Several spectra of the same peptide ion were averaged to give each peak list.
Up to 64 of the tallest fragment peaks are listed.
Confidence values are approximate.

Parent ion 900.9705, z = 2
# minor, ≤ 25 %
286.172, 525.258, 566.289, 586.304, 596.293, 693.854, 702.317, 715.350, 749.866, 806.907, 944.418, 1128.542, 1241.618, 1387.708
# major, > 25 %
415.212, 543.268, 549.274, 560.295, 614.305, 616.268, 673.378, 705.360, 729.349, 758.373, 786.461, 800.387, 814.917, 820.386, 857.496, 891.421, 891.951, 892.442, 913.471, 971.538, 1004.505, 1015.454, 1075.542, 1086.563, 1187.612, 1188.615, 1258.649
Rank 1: TAIEQATDNAILDQLGK (almost certain)
Calculated monoisotopic mass: 1799.9265 Da
Matched intensity: 62%
Bonds covered: 11 of 16
Order not fixed by the main ion series: T1-A2, D13-K17
Explained peaks:
mz,ion
286.172,b3
415.212,b4
525.258,b5-H2O
543.268,b5
560.295,y5
586.304,a6
596.293,b6-H2O
614.305,b6
673.378,y6
693.854,y13²⁺
715.350,b7
749.866,y14-NH3²⁺
758.373,y14²⁺
786.461,y7
814.917,y15²⁺
857.496,y8
891.951,precursor-H2O²⁺
892.442,precursor-NH3²⁺
944.418,b9
971.538,y9
1015.454,b10
1086.563,y10
1128.542,b11
1187.612,y11
1188.615,y11+i
1241.618,b12
1258.649,y12

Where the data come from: Sampled organism(s): Zea mays. The peptide ions were fragmented by CID.